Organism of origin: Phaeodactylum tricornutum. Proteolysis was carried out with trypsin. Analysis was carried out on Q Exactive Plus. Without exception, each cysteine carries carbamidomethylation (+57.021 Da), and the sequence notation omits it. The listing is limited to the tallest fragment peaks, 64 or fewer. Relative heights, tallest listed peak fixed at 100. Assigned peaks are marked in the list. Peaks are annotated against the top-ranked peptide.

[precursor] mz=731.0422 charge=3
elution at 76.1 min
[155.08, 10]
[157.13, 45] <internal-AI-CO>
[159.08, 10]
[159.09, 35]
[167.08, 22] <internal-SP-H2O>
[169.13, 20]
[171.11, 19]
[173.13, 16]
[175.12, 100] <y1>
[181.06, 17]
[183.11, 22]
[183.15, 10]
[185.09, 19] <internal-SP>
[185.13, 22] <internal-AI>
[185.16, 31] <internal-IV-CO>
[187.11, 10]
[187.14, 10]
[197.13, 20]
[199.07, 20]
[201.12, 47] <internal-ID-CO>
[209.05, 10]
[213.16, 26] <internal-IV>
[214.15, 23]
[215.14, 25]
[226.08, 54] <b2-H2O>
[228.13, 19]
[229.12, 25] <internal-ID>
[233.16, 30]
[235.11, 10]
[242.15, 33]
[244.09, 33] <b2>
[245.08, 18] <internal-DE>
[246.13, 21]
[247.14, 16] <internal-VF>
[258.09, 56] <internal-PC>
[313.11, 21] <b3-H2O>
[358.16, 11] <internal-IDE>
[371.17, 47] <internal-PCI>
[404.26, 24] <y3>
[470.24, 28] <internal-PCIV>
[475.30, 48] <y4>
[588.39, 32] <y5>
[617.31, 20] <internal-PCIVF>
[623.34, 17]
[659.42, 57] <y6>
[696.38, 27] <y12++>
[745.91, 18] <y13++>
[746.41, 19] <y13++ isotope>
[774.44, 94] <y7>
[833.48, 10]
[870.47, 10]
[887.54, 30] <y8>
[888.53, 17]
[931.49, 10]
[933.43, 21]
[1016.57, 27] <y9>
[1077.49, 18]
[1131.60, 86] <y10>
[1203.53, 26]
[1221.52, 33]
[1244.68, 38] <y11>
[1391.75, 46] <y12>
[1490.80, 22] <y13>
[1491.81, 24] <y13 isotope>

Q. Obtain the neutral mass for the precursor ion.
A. Result 2190.105 Da; calc: (m/z − 1.00728) × 3.

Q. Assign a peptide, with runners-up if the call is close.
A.
  ENSPCIVFIDEIDAIATKR	very strong

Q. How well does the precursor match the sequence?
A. The m/z calculates to 731.0403, so the error is +2.6 ppm.